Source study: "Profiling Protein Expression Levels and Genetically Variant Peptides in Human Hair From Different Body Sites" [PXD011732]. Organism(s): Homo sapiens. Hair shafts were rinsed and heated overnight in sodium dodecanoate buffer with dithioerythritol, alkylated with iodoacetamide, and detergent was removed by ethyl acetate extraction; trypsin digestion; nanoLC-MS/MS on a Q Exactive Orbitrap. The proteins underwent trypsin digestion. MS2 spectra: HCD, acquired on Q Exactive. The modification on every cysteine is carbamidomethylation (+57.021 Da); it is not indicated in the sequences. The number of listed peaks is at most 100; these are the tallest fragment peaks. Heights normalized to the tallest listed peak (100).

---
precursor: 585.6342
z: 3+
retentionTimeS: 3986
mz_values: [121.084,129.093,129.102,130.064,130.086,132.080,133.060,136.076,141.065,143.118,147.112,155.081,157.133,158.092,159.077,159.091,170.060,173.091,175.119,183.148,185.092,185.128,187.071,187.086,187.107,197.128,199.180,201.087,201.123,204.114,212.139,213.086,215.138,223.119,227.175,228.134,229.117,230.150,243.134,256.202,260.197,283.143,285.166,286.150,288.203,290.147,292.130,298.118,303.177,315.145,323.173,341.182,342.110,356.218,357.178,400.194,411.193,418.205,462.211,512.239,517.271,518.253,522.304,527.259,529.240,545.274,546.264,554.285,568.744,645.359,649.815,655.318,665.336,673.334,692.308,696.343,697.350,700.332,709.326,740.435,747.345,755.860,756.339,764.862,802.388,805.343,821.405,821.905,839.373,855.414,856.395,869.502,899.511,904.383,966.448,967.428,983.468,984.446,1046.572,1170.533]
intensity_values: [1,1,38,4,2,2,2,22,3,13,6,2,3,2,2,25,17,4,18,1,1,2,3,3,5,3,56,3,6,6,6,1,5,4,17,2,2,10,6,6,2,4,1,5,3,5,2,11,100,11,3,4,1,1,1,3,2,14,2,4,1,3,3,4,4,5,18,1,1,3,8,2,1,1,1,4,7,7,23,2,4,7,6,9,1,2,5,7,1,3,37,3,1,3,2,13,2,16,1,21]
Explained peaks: y2 303.177, a2 199.180, y6 856.395, Imm-W 159.091, y5 709.326, Imm-Y 136.076, y8 1170.533, y1 175.119, y4 546.264, b2 227.175, y7 984.446, y3 418.205, y7-NH3 967.428, int. WQ 315.145, int. TK 230.150, y11²⁺ 764.862, y9²⁺ 649.815, y12²⁺ 13C 821.905, y11-H2O²⁺ 755.860, int. TK-H2O 212.139, int. LE 243.134, y12²⁺ 821.405, y2-NH3 286.150, int. ETKW 545.274, int. LE-CO 215.138, y4-NH3 529.240, y3-H2O 400.194, y1-NH3 158.092, int. WQF 462.211, int. YQ 292.130, b3 356.218, y6-NH3 839.373, y2-H2O 285.166, b8 1046.572
Proposed peptide: LLETKWQFYQN[+0.9840]QR [0.99]
Modified residues: deamidation on N11; Calculated monoisotopic mass: 1753.8788 Da; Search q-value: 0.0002; From protein: Keratin, type II cuticular Hb5 (KRT85, P78386); Organism: Homo sapiens; Observed mass: 1753.881 Da; Stretches of unproven order: none